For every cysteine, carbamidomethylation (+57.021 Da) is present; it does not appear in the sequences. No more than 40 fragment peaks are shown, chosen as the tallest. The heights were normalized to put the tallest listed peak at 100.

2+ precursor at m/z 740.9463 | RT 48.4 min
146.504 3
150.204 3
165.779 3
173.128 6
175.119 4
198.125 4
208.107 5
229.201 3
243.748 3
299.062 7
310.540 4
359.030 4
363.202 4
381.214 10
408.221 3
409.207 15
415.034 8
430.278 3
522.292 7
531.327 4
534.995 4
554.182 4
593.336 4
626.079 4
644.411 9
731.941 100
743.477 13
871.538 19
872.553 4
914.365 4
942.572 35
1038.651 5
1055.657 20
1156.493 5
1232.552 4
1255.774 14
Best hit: QPSILAQVITAALR
Estimated probability: 99%
PTMs: none
Chemical formula: C66H117N19O19
Calculated mass: 1479.8773 Da
Error: +0.5 ppm
Intensity explained: 74%
Cleavages seen: 9 of 13
Source protein: Putative gamma-glutamyltransferase YwrD (ywrD, A0A0D8FZ09)
Position in protein: 417-430
Observed mass: 1479.878 Da
Interpreted peaks:
ion	m/z
y1+	175.119
a2+	198.125
b2-H2O+	208.107
b4-H2O+	408.221
b4-NH3+	409.207
y4+	430.278
b5-NH3+	522.292
y5+	531.327
b6-NH3+	593.336
y6+	644.411
prec-H2O++	731.941
y7+	743.477
y8+	871.538
y9+	942.572
y10+	1055.657
y12+	1255.774

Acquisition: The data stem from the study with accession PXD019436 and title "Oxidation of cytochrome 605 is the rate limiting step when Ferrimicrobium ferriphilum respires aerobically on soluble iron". Species of origin: Ferrimicrobium acidiphilum DSM 19497. Conditions of this sample: strain: DSM 19497; material: cells. Enzyme used for proteolysis: trypsin. Tandem mass spectra were obtained on Orbitrap Fusion by means of HCD fragmentation.